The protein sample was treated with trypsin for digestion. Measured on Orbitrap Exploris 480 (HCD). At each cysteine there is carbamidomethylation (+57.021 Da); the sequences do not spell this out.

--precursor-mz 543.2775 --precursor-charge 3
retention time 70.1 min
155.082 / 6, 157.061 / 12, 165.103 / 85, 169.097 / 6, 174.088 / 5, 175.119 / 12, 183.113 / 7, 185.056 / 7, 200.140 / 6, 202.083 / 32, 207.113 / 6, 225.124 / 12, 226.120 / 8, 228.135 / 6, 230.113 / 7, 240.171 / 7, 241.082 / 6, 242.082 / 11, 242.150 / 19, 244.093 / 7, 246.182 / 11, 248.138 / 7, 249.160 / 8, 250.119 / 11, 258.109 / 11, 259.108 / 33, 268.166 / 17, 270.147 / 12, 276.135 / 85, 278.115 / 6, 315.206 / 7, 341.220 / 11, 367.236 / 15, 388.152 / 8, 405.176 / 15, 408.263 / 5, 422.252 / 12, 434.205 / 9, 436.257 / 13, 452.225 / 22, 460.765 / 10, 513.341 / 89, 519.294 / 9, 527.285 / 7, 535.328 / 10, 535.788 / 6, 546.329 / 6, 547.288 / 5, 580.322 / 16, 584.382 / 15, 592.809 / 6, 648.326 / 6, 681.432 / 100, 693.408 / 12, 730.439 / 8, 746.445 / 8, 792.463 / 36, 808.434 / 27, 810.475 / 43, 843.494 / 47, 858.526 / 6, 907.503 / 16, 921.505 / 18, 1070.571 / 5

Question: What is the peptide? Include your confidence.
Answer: SNLENYVDIKGYGR 0.99

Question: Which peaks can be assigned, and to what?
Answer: a2 174.088 | y1 175.119 | b2-NH3 185.056 | b2 202.083 | y4 452.225 | y9++ 535.788 | y5 580.322 | y10++ 592.809 | y11-H2O++ 648.326 | y6 693.408 | y7 808.434 | y8 907.503 | y9 1070.571

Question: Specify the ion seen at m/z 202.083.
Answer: Peak m/z 202.083 -> b2: the first 2 residues (SN), charge 1+.

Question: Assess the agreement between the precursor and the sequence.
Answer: m/z (calc) = 543.2740; error = +6.4 ppm.

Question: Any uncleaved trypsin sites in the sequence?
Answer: Number missed: 1, directly after K10.